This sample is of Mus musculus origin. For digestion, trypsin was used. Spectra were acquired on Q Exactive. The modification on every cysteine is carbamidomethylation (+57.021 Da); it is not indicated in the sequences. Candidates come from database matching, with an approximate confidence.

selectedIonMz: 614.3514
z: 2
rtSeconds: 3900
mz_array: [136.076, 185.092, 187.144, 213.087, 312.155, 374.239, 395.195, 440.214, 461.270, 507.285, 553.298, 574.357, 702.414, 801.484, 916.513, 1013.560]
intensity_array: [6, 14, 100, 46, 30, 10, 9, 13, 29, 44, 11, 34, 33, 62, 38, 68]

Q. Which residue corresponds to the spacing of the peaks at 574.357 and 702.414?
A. For a gap of 128.057, the match is glutamine (Q), with residue mass 128.059.

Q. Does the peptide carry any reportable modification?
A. No.

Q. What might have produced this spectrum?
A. TIPDVQISLGGK
P(correct): 99%

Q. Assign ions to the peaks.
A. 185.092: internal-PD-CO | 187.144: a(2) | 213.087: internal-PD | 312.155: internal-PDV | 374.239: y(4) | 440.214: internal-PDVQ | 461.270: y(5) | 507.285: y(10)²⁺ | 553.298: internal-PDVQI | 574.357: y(6) | 702.414: y(7) | 801.484: y(8) | 916.513: y(9) | 1013.560: y(10)

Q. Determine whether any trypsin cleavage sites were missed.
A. No site was missed.

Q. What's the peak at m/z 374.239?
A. At m/z 374.239 the ion is y(4), which denotes the last 4 residues (LGGK), charge 1+.

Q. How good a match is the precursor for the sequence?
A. The error is +1.0 ppm, given a calculated m/z of 614.3508.

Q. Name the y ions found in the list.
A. y4, y5, y6, y7, y8, y9 and y10.